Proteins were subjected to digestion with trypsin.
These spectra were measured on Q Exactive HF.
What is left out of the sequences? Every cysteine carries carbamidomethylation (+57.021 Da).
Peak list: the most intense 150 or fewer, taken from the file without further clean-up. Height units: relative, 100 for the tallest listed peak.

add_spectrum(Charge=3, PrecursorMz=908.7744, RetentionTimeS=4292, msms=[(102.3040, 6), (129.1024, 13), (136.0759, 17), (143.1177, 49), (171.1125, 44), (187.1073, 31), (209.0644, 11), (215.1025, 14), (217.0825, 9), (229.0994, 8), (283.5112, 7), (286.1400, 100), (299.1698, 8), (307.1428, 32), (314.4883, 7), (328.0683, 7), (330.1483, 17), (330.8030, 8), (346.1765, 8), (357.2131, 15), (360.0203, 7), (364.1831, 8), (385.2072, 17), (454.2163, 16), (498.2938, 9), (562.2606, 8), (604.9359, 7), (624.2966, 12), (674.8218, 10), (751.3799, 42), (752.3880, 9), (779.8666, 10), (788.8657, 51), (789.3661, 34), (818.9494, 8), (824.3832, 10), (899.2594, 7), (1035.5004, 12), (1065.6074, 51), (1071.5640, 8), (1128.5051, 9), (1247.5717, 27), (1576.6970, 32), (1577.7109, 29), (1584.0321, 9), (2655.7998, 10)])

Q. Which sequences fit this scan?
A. AVDVLSELSYAPMTPDHFPSLFCK
Reliability: 99%

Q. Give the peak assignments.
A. [(129.1024, "y1-18"), (136.0759, "immonium Y"), (143.1177, "a2"), (171.1125, "b2"), (187.1073, "VD-28 internal"), (215.1025, "VD internal"), (217.0825, "SE internal"), (229.0994, "PM internal"), (286.1400, "b3"), (307.1428, "y2"), (330.1483, "PMT internal"), (346.1765, "LSY-18 internal"), (357.2131, "a4"), (364.1831, "LSY internal"), (385.2072, "b4"), (454.2163, "y3"), (498.2938, "b5"), (624.2966, "y10(2+)"), (674.8218, "y11(2+)"), (751.3799, "y6"), (752.3880, "y6 isotope"), (779.8666, "y13-18(2+)"), (788.8657, "y13(2+)"), (789.3661, "y13(2+) isotope"), (824.3832, "y14(2+)"), (1035.5004, "y8"), (1247.5717, "y10")]

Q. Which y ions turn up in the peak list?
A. y2, y3, y6, y8, y10, y11, y13 and y14.

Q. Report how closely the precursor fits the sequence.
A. Expected m/z 908.7731; deviation +1.4 ppm.

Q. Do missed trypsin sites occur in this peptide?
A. It has none.